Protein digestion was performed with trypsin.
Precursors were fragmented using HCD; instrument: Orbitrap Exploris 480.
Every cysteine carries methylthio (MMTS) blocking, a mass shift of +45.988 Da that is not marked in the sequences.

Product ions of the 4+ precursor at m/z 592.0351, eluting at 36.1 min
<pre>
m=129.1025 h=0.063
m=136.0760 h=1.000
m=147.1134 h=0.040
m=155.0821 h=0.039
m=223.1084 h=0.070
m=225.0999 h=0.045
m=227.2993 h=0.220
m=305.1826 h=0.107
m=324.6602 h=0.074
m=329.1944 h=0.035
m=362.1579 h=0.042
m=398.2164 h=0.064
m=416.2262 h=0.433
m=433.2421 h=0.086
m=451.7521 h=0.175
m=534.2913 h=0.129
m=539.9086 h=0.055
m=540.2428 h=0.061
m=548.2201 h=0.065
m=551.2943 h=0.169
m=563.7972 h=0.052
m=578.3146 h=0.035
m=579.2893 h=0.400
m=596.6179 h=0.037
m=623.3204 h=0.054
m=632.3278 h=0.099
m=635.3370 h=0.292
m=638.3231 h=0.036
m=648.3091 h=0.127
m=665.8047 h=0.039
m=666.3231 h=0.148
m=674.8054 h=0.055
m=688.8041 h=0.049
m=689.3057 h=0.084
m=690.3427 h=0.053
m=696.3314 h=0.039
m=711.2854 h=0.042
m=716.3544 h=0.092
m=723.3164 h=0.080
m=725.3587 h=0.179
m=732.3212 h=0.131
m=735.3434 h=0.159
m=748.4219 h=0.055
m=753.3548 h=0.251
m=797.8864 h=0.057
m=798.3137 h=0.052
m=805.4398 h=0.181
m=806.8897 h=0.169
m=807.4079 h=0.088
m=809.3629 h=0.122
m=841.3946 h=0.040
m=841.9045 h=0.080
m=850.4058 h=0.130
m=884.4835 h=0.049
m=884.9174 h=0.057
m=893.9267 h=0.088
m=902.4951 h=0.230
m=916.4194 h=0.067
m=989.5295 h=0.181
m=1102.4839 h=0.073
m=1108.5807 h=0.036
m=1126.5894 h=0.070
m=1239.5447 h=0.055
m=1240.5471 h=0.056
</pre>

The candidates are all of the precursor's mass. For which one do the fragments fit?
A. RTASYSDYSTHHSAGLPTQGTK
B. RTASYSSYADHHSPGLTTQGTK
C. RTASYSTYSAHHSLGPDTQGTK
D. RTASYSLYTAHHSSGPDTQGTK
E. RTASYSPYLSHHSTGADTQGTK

B (RTASYSSYADHHSPGLTTQGTK).

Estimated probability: 99%
Matched peaks:
129.1025: y1-H2O
136.0760: Imm-Y
147.1134: y1
155.0821: int(PG)
225.0999: int(HS)
305.1826: y3
324.6602: b6-H2O++
329.1944: b3
362.1579: int(HHS)
398.2164: b4-H2O
416.2262: b4
433.2421: y4
451.7521: y9++
534.2913: y5
539.9086: b15+++
540.2428: b15+++ isotope
551.2943: a5
563.7972: y11++
579.2893: b5
623.3204: y12-H2O++
632.3278: y12++
635.3370: y6
638.3231: a6
648.3091: b6-H2O
666.3231: b6
688.8041: b12++
716.3544: y14-H2O++
723.3164: b13-H2O++
725.3587: y14++
732.3212: b13++
735.3434: b7-H2O
748.4219: y7
753.3548: b7
797.8864: y15-H2O++
805.4398: y8
806.8897: y15++
809.3629: b15++
850.4058: y16++
884.4835: y9-H2O
884.9174: y17-H2O++
893.9267: y17++
902.4951: y9
916.4194: b8
989.5295: y10
1102.4839: b10
1108.5807: y11-H2O
1126.5894: y11
1239.5447: b11
1240.5471: b11 isotope